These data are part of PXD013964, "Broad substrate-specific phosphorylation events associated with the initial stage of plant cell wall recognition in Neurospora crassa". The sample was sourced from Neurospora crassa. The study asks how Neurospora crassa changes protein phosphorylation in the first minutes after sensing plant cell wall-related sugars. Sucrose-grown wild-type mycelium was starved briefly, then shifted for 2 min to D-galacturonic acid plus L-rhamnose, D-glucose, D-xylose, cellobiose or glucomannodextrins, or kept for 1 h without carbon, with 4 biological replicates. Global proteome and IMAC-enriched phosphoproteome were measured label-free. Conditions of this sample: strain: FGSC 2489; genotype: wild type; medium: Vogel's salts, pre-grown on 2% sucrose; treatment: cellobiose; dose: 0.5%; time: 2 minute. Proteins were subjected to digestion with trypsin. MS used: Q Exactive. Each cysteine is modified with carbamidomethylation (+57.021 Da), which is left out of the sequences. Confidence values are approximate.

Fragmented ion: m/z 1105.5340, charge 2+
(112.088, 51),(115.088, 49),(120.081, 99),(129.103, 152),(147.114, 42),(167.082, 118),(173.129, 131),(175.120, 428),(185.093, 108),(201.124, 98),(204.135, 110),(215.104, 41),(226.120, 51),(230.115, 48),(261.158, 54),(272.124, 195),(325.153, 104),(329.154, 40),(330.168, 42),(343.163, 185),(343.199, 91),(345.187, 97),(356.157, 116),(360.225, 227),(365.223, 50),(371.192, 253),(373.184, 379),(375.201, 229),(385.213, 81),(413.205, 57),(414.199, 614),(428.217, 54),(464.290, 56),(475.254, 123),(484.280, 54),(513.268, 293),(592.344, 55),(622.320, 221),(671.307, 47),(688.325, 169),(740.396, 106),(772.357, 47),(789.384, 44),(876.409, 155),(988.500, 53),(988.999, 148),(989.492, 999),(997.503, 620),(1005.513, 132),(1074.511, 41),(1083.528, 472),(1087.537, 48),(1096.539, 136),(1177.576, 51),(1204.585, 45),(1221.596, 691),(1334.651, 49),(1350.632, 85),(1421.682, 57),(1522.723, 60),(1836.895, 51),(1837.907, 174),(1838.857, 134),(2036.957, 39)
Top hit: TDRPVGYAFVDLSTPSEAER
Chance of being right: 99%
Explained intensity: 56%
Cleavages seen: 10 of 19
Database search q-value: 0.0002
Neutral mass: 2209.053 Da
Residues the ladder does not order: T1-D2, P4-Y7, F9-D11, P15-E17, A18-E19
Fragment annotation:
| m/z | ion |
|---|---|
| 175.120 | y_1 |
| 375.201 | y_3 |
| 688.325 | y_6 |
| 876.409 | y_8 |
| 989.492 | y_9 |
| 1350.632 | y_12 |
| 1837.907 | y_17 |
| 997.503 | y_18(2+) |
| 373.184 | b_3 |
| 789.384 | b_7 |
| 1221.596 | b_11 |
| 1334.651 | b_12 |
| 1421.682 | b_13 |
| 671.307 | y_6-NH3 |
| 988.500 | y_18-H2O(2+) |
| 988.999 | y_18-NH3(2+) |
| 356.157 | b_3-NH3 |
| 772.357 | b_7-NH3 |
| 1204.585 | b_11-NH3 |
| 345.187 | a_3 |
| 1096.539 | p-H2O(2+) |
| 167.082 | int PS-H2O |
| 173.129 | int LS-CO |
| 185.093 | int PS |
| 201.124 | int LS |
| 215.104 | int VD |
| 475.254 | int FVDL |
| 112.088 | imm. R-NH3 |
| 120.081 | imm. F |